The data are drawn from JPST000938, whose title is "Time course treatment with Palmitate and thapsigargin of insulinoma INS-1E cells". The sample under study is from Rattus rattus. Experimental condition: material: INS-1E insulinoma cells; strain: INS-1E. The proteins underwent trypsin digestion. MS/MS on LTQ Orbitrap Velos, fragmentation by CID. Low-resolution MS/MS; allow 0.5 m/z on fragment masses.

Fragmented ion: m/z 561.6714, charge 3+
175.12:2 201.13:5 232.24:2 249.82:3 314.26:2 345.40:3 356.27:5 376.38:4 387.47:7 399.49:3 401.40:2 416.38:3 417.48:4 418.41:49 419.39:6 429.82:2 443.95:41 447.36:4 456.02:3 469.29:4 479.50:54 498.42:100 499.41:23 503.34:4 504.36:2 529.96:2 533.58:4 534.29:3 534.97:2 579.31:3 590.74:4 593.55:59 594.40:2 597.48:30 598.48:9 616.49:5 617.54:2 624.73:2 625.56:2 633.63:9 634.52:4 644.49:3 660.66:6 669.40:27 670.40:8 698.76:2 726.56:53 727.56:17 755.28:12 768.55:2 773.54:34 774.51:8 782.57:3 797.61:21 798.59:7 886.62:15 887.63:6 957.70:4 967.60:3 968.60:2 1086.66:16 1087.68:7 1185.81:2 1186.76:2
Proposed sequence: (+304.21)-LPEELAEVPLIR 99%
PTMs: an iTRAQ 8-plex tag on the N-terminus
Formula: C70[13C]7H131N18[15N]O22
Calculated mass: 1681.9921 Da
Intensity explained: 82%
Backbone bonds with an ion: 9 of 11
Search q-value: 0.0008
Residues whose order the peaks leave open: P2-E3
Matched peaks: 249.82 [y4++], 399.49 [y7++], 401.40 [y3+], 418.41 [b1+], 419.39 [b1+ isotope], 443.95 [b5++], 456.02 [y8++], 479.50 [b6++], 498.42 [y4+], 499.41 [y4+ isotope], 593.55 [b8++], 597.48 [y5+], 598.48 [y5+ isotope], 616.49 [a3+], 633.63 [y11++], 644.49 [b3+], 726.56 [y6+], 727.56 [y6+ isotope], 755.28 [b11++], 773.54 [b4+], 774.51 [b4+ isotope], 797.61 [y7+], 798.59 [y7+ isotope], 886.62 [b5+], 887.63 [b5+ isotope], 957.70 [b6+], 1086.66 [b7+], 1087.68 [b7+ isotope], 1185.81 [b8+], 1186.76 [b8+ isotope]